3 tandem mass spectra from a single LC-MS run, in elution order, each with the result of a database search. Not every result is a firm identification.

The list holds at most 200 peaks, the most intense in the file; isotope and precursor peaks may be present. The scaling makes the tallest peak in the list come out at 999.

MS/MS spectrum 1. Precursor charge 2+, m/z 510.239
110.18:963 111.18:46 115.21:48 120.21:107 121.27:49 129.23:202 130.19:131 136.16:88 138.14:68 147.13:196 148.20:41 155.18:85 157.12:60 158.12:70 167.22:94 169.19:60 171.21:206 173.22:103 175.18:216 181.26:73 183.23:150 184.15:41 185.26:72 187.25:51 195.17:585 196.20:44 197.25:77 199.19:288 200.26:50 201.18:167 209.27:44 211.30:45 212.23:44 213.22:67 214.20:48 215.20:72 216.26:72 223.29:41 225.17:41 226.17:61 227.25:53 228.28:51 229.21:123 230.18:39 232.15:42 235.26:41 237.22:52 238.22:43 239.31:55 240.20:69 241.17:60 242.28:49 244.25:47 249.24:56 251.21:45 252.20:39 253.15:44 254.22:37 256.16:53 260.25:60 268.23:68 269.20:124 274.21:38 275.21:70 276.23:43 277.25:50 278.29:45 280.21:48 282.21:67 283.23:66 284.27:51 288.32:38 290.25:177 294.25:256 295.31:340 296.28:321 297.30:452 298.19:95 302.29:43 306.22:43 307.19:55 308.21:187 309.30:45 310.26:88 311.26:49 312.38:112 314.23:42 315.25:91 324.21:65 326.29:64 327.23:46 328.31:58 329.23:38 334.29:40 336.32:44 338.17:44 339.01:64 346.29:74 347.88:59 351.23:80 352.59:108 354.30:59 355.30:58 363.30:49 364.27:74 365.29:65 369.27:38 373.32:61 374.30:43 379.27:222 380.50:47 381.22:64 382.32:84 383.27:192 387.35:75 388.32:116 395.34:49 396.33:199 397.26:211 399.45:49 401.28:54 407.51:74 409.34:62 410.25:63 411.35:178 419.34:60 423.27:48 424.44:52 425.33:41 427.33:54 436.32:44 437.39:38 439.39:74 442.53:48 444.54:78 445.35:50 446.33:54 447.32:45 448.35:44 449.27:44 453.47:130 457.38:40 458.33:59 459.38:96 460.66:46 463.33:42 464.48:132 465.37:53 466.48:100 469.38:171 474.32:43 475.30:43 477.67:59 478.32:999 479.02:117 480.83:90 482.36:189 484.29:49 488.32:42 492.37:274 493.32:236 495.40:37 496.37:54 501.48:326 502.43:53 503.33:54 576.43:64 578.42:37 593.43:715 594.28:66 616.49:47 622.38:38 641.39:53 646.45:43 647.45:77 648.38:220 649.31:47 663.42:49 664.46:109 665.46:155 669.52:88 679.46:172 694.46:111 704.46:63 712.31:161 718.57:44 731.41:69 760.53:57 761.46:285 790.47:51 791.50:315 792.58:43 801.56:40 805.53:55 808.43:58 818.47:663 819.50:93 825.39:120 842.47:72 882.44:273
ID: HGLGFEGM[Oxidation]R
Chance of being right: 80%
Competing matches: something unlisted (20%)
Matched peaks: immonium F = 120.21 | a2 = 167.22 | y1 = 175.18 | b2 = 195.17 | b3-H2O = 290.25 | b3 = 308.21 | y3 = 379.27 | parent-H2O 2+ = 501.48 | b6 = 641.39 | y6 = 712.31 | y7 = 825.39 | y8 = 882.44

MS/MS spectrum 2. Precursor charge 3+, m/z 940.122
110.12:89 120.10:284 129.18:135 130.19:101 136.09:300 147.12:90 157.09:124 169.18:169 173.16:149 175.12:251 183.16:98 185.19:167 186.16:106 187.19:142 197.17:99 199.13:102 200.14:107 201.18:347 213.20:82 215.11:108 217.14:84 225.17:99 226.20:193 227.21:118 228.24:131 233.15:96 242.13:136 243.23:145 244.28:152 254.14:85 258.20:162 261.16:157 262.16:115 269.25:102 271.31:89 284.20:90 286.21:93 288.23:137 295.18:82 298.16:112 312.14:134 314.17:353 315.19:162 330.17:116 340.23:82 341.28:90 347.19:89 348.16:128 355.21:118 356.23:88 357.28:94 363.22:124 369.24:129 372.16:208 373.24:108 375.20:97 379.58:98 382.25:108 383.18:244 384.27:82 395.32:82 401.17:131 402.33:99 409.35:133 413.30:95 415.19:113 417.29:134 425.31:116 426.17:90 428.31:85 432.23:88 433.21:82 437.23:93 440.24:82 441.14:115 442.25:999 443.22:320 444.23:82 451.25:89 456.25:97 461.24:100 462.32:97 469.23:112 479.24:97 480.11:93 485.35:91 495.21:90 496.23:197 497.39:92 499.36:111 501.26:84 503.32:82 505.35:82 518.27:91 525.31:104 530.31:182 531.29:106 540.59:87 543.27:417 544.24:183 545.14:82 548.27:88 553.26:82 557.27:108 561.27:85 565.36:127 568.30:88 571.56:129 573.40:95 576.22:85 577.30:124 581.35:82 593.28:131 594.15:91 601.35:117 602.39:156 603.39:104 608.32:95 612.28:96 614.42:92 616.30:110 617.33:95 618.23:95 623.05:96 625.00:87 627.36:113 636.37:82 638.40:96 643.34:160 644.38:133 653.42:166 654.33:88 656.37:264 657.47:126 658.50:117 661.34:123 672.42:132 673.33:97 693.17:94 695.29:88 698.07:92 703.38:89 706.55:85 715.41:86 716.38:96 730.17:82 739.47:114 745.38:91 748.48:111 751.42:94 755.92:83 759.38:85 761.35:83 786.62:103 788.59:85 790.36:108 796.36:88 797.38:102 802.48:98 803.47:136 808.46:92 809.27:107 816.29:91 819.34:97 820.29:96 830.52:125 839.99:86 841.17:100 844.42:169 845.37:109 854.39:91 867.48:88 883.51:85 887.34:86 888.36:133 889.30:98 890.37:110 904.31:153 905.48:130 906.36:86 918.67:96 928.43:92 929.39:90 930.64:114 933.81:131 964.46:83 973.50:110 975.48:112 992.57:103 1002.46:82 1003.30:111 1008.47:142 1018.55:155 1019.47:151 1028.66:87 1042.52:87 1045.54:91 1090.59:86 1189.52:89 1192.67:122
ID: KPSQIVHC[Carbamidomethyl]ISC[Carbamidomethyl]DLSC[Carbamidomethyl]QLFPDSAVR as its M+1 isotope
Chance of being right: 25%
Competing matches: SLNATGASVTAAPADVSDM[Oxidation]LPVTTPEMR (25%); SLNATGASVTAAPADVSDMLPVTTPEM[Oxidation]R (5%); something unlisted (45%)
Matched peaks (top candidate): immonium H = 110.12 | immonium F = 120.10 | y1 = 175.12 | b2 = 226.20 | y4 = 432.23 | b6 = 653.42 | b6 13C = 654.33 | y10 = 1192.67

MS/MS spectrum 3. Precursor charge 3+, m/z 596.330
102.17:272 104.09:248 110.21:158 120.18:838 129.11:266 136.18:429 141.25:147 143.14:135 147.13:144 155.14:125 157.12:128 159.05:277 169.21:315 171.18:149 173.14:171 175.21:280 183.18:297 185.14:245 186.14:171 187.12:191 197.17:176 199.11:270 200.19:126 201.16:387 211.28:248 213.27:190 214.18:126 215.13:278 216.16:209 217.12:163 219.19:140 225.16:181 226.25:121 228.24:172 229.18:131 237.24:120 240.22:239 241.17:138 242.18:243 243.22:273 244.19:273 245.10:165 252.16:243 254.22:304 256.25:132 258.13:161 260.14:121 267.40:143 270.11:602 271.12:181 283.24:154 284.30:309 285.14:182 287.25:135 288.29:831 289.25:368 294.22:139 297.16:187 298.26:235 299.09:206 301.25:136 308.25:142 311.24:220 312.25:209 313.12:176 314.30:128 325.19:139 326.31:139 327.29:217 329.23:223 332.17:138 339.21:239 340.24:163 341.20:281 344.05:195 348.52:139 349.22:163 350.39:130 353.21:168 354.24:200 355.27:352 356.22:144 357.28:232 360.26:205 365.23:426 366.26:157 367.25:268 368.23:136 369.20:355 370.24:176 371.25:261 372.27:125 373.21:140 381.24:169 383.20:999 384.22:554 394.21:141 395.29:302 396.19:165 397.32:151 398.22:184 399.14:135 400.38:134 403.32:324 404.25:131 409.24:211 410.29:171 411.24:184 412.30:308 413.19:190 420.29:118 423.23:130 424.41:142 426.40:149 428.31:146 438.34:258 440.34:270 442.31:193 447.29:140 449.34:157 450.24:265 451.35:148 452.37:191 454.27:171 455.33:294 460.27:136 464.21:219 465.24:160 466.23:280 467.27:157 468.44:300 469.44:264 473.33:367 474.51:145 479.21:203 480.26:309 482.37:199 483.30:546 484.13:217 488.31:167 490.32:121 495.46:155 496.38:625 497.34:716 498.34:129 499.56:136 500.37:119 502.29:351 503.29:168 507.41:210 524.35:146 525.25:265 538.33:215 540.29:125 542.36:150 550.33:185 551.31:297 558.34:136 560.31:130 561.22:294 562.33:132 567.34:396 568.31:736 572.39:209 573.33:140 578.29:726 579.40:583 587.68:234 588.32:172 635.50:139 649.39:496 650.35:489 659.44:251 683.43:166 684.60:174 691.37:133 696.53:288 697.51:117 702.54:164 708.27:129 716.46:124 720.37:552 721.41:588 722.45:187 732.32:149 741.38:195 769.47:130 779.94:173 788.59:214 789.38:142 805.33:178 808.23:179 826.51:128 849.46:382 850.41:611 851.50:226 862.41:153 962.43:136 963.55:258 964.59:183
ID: no confident match

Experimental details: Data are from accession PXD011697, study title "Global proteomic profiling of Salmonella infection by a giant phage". Species sampled: Salmonella phage SPN3US. Sample conditions: material: cells; medium: M9CA medium with glucose. The enzyme used for digestion was trypsin. Instrument used: Orbitrap Fusion Lumos. Expect fragment mass errors of up to 0.5 m/z.